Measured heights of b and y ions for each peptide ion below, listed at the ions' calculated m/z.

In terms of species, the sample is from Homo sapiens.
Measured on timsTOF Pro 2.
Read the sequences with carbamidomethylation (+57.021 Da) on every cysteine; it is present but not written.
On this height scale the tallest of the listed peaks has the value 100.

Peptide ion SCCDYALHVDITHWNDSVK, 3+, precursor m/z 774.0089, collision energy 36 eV
248.070	22	b2
333.213	27	y3
408.101	19	b3
443.214	24	y7^2
448.240	29	y4
493.738	27	y8^2
504.189	16	b8^2
523.128	17	b4
550.280	71	y9^2
562.283	29	y5
607.794	23	y10^2
611.237	8	b10^2
657.328	22	y11^2
686.191	19	b5
725.857	25	y12^2
748.362	29	y6
757.228	5	b6
782.399	59	y13^2
817.918	25	y14^2
870.312	11	b7
885.421	24	y7
899.450	42	y15^2
956.963	26	y16^2
986.469	9	y8
994.407	17	b16^2
1036.978	100	y17^2
1037.923	39	b17^2
1099.553	15	y9
1106.439	11	b9
1214.580	4	y10
1221.466	9	b10
1313.648	9	y11
1334.550	9	b11
1435.598	13	b12
1450.707	15	y12

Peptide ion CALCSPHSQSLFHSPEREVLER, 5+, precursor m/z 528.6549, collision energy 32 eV
417.246	46	y3
514.280	100	y8^2
557.796	65	y9^2
626.326	43	y10^2
645.357	45	y5
699.860	9	y11^2
756.402	9	y12^2
801.458	30	y6
907.463	44	y15^2
975.993	10	y16^2
1114.585	53	y9

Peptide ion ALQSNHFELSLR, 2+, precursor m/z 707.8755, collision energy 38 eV
313.187	27	b3
375.235	25	y3
400.219	27	b4
488.319	46	y4
617.362	88	y5
651.321	29	b6
764.430	100	y6
798.389	11	b7
901.489	47	y7
927.432	11	b8
1015.532	12	y8
1040.516	24	b9
1102.564	56	y9
1127.548	26	b10
1230.623	25	y10

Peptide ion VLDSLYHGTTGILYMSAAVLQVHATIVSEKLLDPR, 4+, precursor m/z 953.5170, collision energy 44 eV
272.172	100	y2
328.187	26	b3
415.219	54	b4
528.303	21	b5
629.327	40	b12^2
671.390	13	y12^2
685.869	32	b13^2
789.454	23	y14^2
870.504	12	y7
947.474	39	b18^2
959.560	29	y17^2
995.078	47	y18^2
1030.597	74	y19^2
1074.113	22	y20^2
1144.563	36	b11
1221.165	19	y22^2
1257.647	10	b12
1270.737	11	y11
1277.707	9	y23^2
1321.686	27	b25^2
1370.731	40	b13
1478.833	43	y13
1533.795	22	b14
1664.835	9	b15

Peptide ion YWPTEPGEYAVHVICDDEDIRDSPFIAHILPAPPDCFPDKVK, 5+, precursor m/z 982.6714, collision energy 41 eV
350.150	100	b2
374.276	35	y3
447.203	14	b3
548.250	12	b4
586.356	92	y5
601.797	23	y10^2
677.293	26	b5
685.842	32	y12^2
742.384	33	y13^2
774.346	23	b6
893.455	12	y7
1081.577	85	y19^2
1105.535	27	y9
1202.587	39	y10
1273.625	34	y11
1370.677	11	y12
1483.761	11	y13
1596.845	56	y14

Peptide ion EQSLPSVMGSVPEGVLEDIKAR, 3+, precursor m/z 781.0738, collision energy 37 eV
345.140	100	b3
374.251	30	y3
422.748	33	y7^2
472.282	78	y8^2
487.335	12	y4
500.793	25	y9^2
602.362	50	y5
613.841	48	y11^2
642.309	23	b6
731.405	56	y6
735.402	21	y14^2
741.378	22	b7
800.922	24	y15^2
844.489	35	y7
850.456	9	y16^2
893.972	43	y17^2
942.498	28	y18^2
999.040	32	y19^2
1000.579	9	y9
1042.556	20	y20^2
1129.621	10	y10
1226.674	54	y11
1325.742	10	y12
1412.774	11	y13
1469.796	23	y14

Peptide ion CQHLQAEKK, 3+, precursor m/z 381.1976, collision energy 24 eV
275.208	83	y2
404.250	100	y3
426.155	43	b3
427.248	76	y7^2
475.287	22	y4
539.240	23	b4
667.298	43	b5
716.430	66	y6

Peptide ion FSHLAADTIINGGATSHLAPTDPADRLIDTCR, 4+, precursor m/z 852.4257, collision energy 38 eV
372.167	28	b3
436.197	33	y3
467.250	39	y7^2
485.251	25	b4
524.764	14	y8^2
551.224	15	y4
556.288	25	b5
560.282	8	y9^2
608.809	100	y10^2
627.325	19	b6
742.352	22	b7
765.372	6	y13^2
777.392	8	y6
843.400	18	b8
857.433	23	y15^2
903.960	31	b18^2
933.493	12	y7
939.479	6	b19^2
956.484	15	b9
1069.568	6	b10
1096.043	25	b22^2
1112.542	19	y21^2
1169.564	26	y22^2
1183.611	65	b11
1226.106	6	y23^2
1237.601	14	b25^2

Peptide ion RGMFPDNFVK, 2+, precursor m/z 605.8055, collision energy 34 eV
492.239	64	b4
507.293	28	y4
704.318	82	b6
719.372	21	y6
818.361	100	b7
965.430	50	b8
1054.503	22	y9
1064.498	23	b9

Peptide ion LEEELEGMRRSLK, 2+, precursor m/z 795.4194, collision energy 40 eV
501.219	27	b4
614.303	25	b5
743.346	100	b6
847.493	64	y7
976.536	27	y8
1089.620	66	y9

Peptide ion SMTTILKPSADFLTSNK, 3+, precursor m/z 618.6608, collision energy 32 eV
281.663	32	y5^2
320.127	100	b3
449.235	41	y4
540.272	97	y10^2
562.320	16	y5
604.320	17	y11^2
660.862	32	y12^2
767.927	52	y14^2
982.484	30	y9
1079.537	70	y10
1207.632	46	y11
1320.716	17	y12

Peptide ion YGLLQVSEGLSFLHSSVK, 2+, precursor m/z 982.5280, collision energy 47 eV
333.213	44	y3
334.176	66	b3
420.245	45	y4
447.260	8	b4
557.304	89	y5
575.319	50	b5
670.388	33	y6
674.387	47	b6
761.419	19	b7
817.457	9	y7
890.462	29	b8
904.489	100	y8
947.483	42	b9
1017.573	23	y9
1060.567	18	b10
1074.594	41	y10
1147.599	31	b11
1203.637	8	y11
1290.669	18	y12
1389.737	9	y13
1517.796	37	y14

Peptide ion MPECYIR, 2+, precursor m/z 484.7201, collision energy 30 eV
175.119	36	y1
288.203	67	y2
358.143	19	b3
451.266	45	y3
611.297	61	y4
740.340	88	y5
837.392	100	y6

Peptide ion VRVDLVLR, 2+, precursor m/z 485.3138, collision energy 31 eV
256.177	18	b2
470.272	100	b4
500.355	22	y4
583.356	31	b5
615.382	30	y5
682.425	28	b6
714.451	39	y6
795.509	30	b7